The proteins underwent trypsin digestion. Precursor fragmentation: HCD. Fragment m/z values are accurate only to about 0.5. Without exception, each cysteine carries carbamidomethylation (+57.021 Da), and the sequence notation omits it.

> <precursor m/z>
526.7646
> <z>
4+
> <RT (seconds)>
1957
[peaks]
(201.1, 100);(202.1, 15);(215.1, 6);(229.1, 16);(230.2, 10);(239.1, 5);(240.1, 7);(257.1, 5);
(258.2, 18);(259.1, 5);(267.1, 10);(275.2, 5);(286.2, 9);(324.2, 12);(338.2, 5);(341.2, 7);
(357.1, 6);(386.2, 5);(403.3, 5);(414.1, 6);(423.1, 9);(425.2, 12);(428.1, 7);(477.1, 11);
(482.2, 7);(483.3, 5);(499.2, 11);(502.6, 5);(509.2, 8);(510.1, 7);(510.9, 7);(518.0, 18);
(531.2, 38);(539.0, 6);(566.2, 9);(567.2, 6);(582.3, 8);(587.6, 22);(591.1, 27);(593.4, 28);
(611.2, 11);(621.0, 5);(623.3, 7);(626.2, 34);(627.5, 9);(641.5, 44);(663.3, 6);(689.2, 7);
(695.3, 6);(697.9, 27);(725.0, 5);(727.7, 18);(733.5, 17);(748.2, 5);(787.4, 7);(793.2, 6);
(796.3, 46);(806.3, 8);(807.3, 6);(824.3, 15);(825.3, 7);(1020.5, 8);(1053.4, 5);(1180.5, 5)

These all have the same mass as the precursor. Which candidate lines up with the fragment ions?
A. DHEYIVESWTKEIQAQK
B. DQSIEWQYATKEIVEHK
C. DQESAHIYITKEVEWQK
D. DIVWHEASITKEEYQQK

D

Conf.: 99%
Labelled peaks:
a(2) 201.1
b(2) 229.1
y(2)-H2O 257.1
y(2) 275.2
y(3) 403.3
y(13)³⁺ 531.2
y(4) 566.2
y(15)³⁺ 626.2
y(5) 695.3
y(12)²⁺ 727.7
y(13)²⁺ 796.3
y(6)-H2O 806.3
y(6) 824.3
y(6)+i 825.3
y(8) 1053.4